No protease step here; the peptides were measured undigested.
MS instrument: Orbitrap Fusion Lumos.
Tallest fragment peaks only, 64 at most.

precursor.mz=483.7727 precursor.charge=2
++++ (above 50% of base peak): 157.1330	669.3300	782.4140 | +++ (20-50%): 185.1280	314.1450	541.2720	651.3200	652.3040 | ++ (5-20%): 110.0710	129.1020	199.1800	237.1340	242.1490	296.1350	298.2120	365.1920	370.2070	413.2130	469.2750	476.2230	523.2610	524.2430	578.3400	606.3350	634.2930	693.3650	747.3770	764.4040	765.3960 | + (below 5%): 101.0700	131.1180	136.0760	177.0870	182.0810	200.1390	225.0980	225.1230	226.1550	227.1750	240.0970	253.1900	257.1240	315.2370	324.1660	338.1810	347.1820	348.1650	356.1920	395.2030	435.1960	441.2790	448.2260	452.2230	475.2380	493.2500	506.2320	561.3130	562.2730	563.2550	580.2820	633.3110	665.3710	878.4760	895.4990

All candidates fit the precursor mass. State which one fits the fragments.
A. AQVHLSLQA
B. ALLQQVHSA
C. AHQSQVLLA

Result: B, ALLQQVHSA.

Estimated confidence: very high, 99%
Assignments: immonium Q = 101.0700 | immonium H = 110.0710 | a2+ = 157.1330 | y2+ = 177.0870 | b2+ = 185.1280 | internal LL-CO = 199.1800 | internal HS = 225.0980 | internal LL = 227.1750 | internal VH = 237.1340 | internal LQ = 242.1490 | internal QQ = 257.1240 | y3-H2O+ = 296.1350 | b3+ = 298.2120 | y3+ = 314.1450 | internal VHS = 324.1660 | internal QQV = 356.1920 | internal QVH = 365.1920 | internal LQQ = 370.2070 | y4-H2O+ = 395.2030 | y4+ = 413.2130 | internal QVHS = 452.2230 | internal LQQV = 469.2750 | internal QQVH = 493.2500 | y5-H2O+ = 523.2610 | y5-NH3+ = 524.2430 | y5+ = 541.2720 | y6-H2O+ = 651.3200 | y6-NH3+ = 652.3040 | y6+ = 669.3300 | y7-H2O+ = 764.4040 | y7+ = 782.4140 | y8-NH3+ = 878.4760 | y8+ = 895.4990